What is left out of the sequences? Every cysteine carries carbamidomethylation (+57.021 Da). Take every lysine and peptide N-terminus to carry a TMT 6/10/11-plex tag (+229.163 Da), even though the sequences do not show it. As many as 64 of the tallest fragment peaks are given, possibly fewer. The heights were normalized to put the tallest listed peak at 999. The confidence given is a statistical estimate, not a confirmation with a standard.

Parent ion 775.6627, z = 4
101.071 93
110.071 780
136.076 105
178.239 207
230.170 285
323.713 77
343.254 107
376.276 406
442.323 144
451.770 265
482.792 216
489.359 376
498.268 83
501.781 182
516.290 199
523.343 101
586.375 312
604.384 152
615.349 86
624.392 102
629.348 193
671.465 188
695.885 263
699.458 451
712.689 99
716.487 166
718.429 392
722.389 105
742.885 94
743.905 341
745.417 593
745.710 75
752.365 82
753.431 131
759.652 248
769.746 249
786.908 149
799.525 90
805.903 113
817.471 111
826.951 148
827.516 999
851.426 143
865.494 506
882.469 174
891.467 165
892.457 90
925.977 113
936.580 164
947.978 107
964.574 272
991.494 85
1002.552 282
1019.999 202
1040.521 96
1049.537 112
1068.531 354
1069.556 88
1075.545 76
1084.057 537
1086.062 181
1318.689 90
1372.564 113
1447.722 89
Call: LVSGLQHPGSAGGVYESTQHFNDIK
Probability: 99%
Mods: only the fixed ones
Error: +0.8 ppm
Matched intensity: 68%
Backbone bonds with an ion: 19 of 24
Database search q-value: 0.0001
From protein: L-type lectin-like domain-containing protein (LMAN1, A0ABI7XWC2)
Order taken from the database: S3-G4, A11-G13, S17-Q19
Fragment matches:
Imm-Q	101.07
Imm-H	110.07
Imm-Y	136.08
intact tag	230.17
b1	343.25
y1	376.28
b2	442.32
b7^2	482.79
y2	489.36
y6^2	501.78
b4	586.38
y3	604.38
a5	671.47
b13^2	695.89
b5	699.46
y18^3	712.69
y4	718.43
b14^2	745.42
b20^3	745.71
a6	799.53
y11^2	805.90
b15^2	826.95
b6	827.52
y5	865.49
b16-18^2	882.47
b16^2	891.47
b17-18^2	925.98
a7	936.58
y15^2	947.98
b7	964.57
y16^2	991.49
y6	1002.55
y17^2	1020.00
b19^2	1049.54
y18^2	1068.53
y9	1318.69
y10	1447.72

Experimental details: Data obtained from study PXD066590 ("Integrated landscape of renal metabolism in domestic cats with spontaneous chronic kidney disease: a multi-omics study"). In terms of species, the sample is from Felis catus. Recorded for this sample: material: kidney medulla. For digestion, trypsin was used. Spectra from Orbitrap Fusion Lumos.